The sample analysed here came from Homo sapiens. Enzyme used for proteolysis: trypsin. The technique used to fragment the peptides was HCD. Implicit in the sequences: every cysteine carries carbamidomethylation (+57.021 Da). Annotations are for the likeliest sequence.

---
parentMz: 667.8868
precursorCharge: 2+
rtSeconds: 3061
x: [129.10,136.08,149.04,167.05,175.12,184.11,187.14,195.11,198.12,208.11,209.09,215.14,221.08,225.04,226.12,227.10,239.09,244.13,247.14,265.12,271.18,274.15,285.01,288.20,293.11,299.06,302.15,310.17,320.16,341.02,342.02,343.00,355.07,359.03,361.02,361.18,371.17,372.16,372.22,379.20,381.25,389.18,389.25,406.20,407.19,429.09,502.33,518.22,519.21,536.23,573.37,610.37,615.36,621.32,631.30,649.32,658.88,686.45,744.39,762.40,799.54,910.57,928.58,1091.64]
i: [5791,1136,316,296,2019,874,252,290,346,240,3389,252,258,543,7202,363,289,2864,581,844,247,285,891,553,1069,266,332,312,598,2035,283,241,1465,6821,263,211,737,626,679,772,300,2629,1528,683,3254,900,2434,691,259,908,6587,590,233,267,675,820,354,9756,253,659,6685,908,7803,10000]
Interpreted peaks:
y1 175.12
y2 288.20
y3 389.25
y4 502.33
y5 573.37
y6 686.45
y7 799.54
y8 928.58
y9 1091.64
y10 2+ 610.37
b2 244.13
b3 407.19
b4 536.23
b5 649.32
b6 762.40
y2-NH3 271.18
y3-NH3 372.22
y8-H2O 910.57
b2-H2O 226.12
b2-NH3 227.10
b3-H2O 389.18
b4-H2O 518.22
b5-H2O 631.30
b6-H2O 744.39
a3 379.20
a5 621.32
precursor-H2O 2+ 658.88
internal LT-CO 187.14
internal LT 215.14
internal YE-CO 265.12
internal YE 293.11
internal YEL 406.20
immonium Y 136.08
Best hit: DKYELLALTIR [0.99]
Elemental formula: C61H103N15O18 | Matched intensity: 71% | Organism: Homo sapiens | Neutral mass: 1333.759 Da